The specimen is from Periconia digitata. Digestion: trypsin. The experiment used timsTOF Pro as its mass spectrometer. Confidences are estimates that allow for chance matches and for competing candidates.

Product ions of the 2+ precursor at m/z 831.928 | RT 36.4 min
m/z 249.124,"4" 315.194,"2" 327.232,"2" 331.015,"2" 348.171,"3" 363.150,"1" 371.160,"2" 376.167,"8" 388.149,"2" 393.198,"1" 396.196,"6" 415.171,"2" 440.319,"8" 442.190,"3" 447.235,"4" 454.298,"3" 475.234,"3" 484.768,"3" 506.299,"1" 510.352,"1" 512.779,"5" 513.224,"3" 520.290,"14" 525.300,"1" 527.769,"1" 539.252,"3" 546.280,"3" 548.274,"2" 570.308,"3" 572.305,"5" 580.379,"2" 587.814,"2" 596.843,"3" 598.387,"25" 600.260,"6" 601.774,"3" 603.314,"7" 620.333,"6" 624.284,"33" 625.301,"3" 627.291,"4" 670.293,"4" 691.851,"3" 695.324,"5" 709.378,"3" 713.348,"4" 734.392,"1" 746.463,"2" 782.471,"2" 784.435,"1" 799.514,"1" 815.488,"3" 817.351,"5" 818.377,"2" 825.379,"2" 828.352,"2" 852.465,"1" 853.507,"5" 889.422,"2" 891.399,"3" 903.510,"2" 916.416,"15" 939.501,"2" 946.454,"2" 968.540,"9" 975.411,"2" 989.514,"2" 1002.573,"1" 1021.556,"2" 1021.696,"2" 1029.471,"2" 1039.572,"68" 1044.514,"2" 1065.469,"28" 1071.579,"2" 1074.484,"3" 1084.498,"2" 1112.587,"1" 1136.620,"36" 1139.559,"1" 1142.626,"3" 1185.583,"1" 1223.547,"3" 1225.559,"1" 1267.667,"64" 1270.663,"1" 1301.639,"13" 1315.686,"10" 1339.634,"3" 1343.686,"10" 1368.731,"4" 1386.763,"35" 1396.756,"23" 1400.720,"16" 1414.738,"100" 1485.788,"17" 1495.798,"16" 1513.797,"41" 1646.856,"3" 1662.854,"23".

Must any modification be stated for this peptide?
No modifications to list.

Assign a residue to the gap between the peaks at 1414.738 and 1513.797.
Gap: 99.059 | Match: valine (V) | Residue mass: 99.068

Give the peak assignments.
249.124 = y2 | 396.196 = y3 | 624.284 = y5 | 695.324 = y6 | 1065.469 = y10 | 1223.547 = y12 | 327.232 = b3 | 440.319 = b4 | 598.387 = b6 | 782.471 = b8 | 853.507 = b9 | 968.540 = b10 | 484.768 = b10 2+ | 1039.572 = b11 | 520.290 = b11 2+ | 1136.620 = b12 | 1267.667 = b13 | 1414.738 = b14 | 1513.797 = b15 | 580.379 = b6-H2O | 1021.556 = b11-H2O | 1495.798 = b15-H2O | 1662.854 = precursor | 376.167 = int(PMF) | 442.190 = int(PSADA) | 475.234 = int(PMFV)

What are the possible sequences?
KVVISAPSADAPMFVM - 99%

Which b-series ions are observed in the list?
b3, b4, b6, b8, b9, b10, b11, b12, b13, b14 and b15.

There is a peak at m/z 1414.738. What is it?
Peak at m/z 1414.738, assigned b14: the first 14 residues (KVVISAPSADAPMF), charge 1+.

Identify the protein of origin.
Glyceraldehyde-3-phosphate dehydrogenase (PDIGIT_LOCUS4176, A0A9W4U990), residues 117 to 132.

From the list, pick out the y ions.
y2, y3, y5, y6, y10 and y12.